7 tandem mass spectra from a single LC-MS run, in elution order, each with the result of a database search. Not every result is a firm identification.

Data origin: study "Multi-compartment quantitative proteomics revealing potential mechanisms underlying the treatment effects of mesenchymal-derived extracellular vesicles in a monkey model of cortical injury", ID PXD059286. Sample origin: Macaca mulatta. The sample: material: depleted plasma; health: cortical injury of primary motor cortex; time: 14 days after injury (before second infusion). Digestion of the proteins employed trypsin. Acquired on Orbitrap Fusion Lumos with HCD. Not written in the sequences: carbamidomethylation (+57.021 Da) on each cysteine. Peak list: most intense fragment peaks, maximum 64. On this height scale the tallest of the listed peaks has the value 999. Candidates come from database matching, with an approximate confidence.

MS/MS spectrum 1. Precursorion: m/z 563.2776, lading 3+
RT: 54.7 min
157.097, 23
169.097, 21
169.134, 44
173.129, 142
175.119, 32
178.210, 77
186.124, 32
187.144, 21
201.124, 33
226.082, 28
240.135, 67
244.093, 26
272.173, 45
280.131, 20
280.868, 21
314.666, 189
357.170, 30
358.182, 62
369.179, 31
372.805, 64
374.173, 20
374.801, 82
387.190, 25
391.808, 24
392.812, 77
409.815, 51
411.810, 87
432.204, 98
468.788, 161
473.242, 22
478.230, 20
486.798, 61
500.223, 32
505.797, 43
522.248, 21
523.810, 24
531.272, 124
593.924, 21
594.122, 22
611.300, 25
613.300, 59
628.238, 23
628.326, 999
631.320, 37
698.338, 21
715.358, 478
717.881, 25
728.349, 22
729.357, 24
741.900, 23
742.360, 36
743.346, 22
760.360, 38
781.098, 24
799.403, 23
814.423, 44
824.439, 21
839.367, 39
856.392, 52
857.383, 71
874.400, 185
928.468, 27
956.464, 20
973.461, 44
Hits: not identified

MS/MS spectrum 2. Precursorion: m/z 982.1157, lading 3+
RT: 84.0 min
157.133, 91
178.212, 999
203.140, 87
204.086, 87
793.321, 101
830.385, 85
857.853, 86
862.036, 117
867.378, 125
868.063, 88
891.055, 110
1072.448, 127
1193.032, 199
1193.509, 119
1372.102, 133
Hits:
1. QNDFNSSQGGKDFCHQHRLFEHQK - very low
What each peak is:
b7+	793.321
b18++	1072.448
b20-H2O++	1193.509

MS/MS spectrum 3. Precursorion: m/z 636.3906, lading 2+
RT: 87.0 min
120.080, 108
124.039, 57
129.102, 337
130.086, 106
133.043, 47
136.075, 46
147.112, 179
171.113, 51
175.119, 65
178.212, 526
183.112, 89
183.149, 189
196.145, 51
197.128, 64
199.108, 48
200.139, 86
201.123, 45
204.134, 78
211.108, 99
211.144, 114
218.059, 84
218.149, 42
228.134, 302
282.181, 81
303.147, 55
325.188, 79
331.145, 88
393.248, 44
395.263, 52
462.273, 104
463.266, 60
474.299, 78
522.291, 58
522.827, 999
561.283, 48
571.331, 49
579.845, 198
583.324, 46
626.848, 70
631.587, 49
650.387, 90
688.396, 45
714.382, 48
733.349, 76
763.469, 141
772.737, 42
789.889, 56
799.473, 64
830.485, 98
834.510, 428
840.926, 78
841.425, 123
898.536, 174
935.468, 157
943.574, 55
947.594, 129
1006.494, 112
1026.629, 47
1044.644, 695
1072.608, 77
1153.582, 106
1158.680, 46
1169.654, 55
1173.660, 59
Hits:
1. INPLALKEFVK - very high
What each peak is:
F immonium	120.080
y1-H2O+	129.102
y1-NH3+	130.086
y1+	147.112
int PL-CO	183.149
a2+	200.139
b2-NH3+	211.108
int PL	211.144
b2+	228.134
int PLA	282.181
b3+	325.188
y3+	393.248
int PLAL	395.263
y8++	474.299
y4+	522.291
y9++	522.827
y10-NH3++	571.331
y10++	579.845
y5+	650.387
y6+	763.469
y7+	834.510
y8+	947.594
y9-H2O+	1026.629
y9+	1044.644
y10+	1158.680

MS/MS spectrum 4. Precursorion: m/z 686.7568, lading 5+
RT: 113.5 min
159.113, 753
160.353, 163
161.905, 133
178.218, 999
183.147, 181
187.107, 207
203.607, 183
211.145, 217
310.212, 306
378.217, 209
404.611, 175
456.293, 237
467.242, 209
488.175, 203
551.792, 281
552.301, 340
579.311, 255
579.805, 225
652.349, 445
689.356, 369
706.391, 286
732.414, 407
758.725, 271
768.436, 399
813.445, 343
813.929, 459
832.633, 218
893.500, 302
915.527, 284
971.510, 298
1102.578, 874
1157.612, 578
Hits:
1. SVLRPSQFGGQPCTEPLVVFQPCIPSKLCK - high
What each peak is:
a2+	159.113
b2+	187.107
int PL	211.145
int PLV	310.212
b4+	456.293
y9++	551.792
b11++	579.311
y11++	689.356
y6+	732.414
b7+	768.436
y15++	893.500
y9+	1102.578
b11+	1157.612

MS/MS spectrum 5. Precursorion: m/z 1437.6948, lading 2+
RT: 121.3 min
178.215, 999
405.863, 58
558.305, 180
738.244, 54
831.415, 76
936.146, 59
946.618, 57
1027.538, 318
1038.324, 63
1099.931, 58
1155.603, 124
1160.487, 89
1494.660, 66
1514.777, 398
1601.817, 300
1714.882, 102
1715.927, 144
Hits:
1. LQEDADGSCALLSPYVQPVCLPSGAAR - high
What each peak is:
y6+	558.305
y8+	831.415
y10+	1027.538
y11+	1155.603
b11+	1160.487
y14+	1514.777
y15+	1601.817
y16+	1714.882

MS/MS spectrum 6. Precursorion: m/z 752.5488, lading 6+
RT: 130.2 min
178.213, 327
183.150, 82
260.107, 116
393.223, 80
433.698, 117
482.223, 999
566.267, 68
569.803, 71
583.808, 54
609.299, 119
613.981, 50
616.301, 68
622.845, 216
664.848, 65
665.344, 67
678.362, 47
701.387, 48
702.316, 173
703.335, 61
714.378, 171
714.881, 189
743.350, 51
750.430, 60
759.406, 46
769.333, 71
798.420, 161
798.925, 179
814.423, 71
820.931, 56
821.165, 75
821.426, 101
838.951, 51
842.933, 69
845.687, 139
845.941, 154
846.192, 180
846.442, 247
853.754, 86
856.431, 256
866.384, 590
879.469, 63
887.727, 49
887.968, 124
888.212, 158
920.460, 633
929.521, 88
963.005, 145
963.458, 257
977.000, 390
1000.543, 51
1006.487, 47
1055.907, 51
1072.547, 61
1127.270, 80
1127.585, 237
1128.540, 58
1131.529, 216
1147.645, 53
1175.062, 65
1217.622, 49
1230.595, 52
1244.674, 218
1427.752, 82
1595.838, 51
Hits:
1. CRWGAAPYQGRPTPLQLPLGFLYVHHTYVPAPPCTDFAR - high
What each peak is:
y3+	393.223
y7++	433.698
y8++	482.223
y10++	566.267
y5+	609.299
b16+++	613.981
b6+	702.316
y6+	769.333
b15++	856.431
y7+	866.384
b16++	920.460
b17++	977.000
y10+	1131.529
y11+	1230.595

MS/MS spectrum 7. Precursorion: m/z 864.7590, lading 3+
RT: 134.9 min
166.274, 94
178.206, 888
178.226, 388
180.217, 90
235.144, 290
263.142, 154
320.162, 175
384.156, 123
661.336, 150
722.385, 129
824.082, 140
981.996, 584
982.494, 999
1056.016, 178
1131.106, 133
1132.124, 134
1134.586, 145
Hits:
1. VYGYFPPNSQSWFTIVGDKAMGK - low
What each peak is:
a2+	235.144
b2+	263.142
b3+	320.162
int YGY	384.156
y18++	981.996
y18++ isotope	982.494